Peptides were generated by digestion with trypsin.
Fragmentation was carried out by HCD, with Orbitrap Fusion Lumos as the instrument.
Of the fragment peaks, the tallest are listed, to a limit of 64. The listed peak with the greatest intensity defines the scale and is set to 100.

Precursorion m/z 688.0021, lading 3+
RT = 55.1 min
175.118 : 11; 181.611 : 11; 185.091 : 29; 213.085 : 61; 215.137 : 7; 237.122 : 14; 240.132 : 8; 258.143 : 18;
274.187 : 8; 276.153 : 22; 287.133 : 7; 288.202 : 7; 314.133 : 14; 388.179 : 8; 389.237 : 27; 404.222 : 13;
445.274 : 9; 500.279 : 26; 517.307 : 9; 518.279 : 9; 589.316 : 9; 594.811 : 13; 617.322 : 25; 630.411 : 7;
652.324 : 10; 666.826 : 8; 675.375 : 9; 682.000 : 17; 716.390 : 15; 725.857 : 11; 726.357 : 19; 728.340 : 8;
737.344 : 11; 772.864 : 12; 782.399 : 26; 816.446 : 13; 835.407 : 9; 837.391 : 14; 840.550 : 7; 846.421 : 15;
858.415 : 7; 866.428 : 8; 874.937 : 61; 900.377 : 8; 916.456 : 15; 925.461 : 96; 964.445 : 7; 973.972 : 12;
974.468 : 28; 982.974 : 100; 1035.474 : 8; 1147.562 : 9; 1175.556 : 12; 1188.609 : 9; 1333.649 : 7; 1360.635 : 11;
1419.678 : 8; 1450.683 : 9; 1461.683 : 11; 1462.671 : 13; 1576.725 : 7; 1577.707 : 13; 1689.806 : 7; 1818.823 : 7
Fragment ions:
276.153	y(2)
389.237	y(3)
518.279	y(4)
589.316	y(5)
816.446	y(7)
1188.609	y(10)
594.811	y(10)(2+)
652.324	y(11)(2+)
725.857	y(12)(2+)
782.399	y(13)(2+)
846.421	y(14)(2+)
874.937	y(15)(2+)
925.461	y(16)(2+)
982.974	y(17)(2+)
213.085	b(2)
314.133	b(3)
737.344	b(13)(2+)
772.864	b(14)(2+)
837.391	b(15)(2+)
258.143	y(2)-18
866.428	y(15)-17(2+)
916.456	y(16)-18(2+)
973.972	y(17)-18(2+)
974.468	y(17)-17(2+)
728.340	b(13)-18(2+)
185.091	a(2)
682.000	prec-18(3+)
287.133	internal TGQ
Sequence: PDTGQLFDRESLNAELEK (0.99)
PTMs: none
Formula: C88H140N24O33
Precursor mass error: -8.2 ppm
Intensity explained: 64%
Backbone bonds with an ion: 13 of 17
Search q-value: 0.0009
Specificity: one end was not made by the enzyme